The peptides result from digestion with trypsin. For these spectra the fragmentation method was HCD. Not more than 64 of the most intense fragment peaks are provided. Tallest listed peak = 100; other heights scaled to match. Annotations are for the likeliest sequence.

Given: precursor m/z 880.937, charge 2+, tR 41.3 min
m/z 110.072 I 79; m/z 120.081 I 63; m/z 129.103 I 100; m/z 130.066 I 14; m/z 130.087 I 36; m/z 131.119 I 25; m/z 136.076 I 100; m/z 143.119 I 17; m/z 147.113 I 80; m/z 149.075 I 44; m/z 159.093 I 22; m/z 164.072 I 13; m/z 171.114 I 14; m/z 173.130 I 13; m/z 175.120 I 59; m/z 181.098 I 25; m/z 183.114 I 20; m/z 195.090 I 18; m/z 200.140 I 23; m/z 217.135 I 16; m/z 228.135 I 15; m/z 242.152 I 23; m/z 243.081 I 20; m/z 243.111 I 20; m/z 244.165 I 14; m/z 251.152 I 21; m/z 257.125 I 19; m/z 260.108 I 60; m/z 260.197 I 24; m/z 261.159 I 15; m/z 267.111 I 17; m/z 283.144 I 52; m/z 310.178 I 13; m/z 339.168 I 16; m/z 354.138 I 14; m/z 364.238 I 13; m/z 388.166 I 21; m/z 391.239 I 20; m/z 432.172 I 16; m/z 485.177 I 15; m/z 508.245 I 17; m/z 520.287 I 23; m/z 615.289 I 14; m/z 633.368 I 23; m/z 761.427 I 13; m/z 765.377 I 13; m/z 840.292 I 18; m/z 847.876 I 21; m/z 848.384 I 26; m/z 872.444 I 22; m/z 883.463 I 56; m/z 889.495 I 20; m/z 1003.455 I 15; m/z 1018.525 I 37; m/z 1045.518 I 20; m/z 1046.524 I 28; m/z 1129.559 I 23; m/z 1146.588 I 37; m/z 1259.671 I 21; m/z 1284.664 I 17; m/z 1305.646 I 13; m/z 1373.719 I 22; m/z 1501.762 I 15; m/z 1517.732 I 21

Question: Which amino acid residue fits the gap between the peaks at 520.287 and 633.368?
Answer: Gap of 113.081 observed, consistent with residue mass 113.084 for leucine or isoleucine (L/I).

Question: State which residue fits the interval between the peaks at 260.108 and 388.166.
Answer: The gap amounts to 128.058; the matching residue is glutamine (Q) at residue mass 128.059.

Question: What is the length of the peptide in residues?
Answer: Residue count: 14.

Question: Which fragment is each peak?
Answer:
129.103,y1-H2O
130.087,y1-NH3
147.113,y1
243.081,b2-NH3
260.108,b2
260.197,y2
388.166,b3
391.239,y3
485.177,b4-NH3
520.287,y4
615.289,b5
633.368,y5
761.427,y6
889.495,y7
1018.525,y8
1129.559,y9-NH3
1146.588,y9
1259.671,y10
1373.719,y11
1501.762,y12

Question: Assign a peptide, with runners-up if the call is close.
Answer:
1. MQQNLQEQQLEMLK, 0.99